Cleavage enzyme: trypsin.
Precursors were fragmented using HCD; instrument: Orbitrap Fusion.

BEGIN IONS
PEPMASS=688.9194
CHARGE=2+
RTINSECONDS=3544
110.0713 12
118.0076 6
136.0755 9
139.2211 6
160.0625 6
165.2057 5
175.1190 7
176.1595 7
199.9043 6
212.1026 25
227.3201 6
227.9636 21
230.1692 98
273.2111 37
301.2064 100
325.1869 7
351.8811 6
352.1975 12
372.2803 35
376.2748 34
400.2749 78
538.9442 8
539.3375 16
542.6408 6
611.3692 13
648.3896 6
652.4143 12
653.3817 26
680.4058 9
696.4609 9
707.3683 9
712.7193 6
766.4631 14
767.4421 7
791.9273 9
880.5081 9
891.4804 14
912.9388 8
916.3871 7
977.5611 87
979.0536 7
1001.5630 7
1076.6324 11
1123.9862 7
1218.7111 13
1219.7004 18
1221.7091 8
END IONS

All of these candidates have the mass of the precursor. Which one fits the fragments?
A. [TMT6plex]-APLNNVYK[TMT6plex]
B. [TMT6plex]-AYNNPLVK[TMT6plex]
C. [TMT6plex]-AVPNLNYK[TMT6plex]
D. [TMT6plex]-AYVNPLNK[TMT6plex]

Option C. The number of matched b and y ions is 5 for A, 4 for B, 11 for C and 4 for D.

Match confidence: 99%
Annotated peaks: 136.0755 = imm(Y) | 212.1026 = int(PN) | 230.1692 = cleaved tag | 273.2111 = a1 | 301.2064 = b1 | 325.1869 = int(PNL) | 372.2803 = a2 | 376.2748 = y1 | 400.2749 = b2 | 539.3375 = y2 | 611.3692 = b4 | 653.3817 = y3 | 680.4058 = prec-NH3^2+ | 766.4631 = y4 | 880.5081 = y5 | 977.5611 = y6 | 1001.5630 = b7 | 1076.6324 = y7